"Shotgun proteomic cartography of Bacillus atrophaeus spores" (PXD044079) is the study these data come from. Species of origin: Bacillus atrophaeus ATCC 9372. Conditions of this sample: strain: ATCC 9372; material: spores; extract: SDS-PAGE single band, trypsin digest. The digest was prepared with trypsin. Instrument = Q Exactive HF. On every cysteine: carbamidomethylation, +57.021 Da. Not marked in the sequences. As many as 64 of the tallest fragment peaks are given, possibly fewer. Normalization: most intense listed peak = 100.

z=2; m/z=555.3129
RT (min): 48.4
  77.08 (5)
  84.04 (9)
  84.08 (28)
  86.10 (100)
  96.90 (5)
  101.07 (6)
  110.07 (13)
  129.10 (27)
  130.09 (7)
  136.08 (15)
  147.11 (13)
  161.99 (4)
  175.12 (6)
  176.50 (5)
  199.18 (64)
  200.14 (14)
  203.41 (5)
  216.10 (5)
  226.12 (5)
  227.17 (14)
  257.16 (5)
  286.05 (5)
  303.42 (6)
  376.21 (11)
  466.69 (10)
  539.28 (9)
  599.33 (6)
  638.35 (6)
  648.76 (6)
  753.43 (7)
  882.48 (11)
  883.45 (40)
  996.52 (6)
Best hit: LISGTVYTQK
P(correct): 0.99
Monoisotopic mass: 1108.6128 Da; Error: -1.4 ppm; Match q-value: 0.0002; Organism: Bacillus atrophaeus; Order not fixed by the main ion series: S3-T5, T8-Q9
Peak assignments: 147.11 y1, 376.21 y3, 539.28 y4, 638.35 y5, 883.45 y8, 996.52 y9, 227.17 b2, 129.10 y1-H2O, 130.09 y1-NH3, 257.16 y2-H2O, 199.18 a2, 84.04 imm(Q-NH3), 84.08 imm(K-NH3), 86.10 imm(L/I), 101.07 imm(Q), 136.08 imm(Y)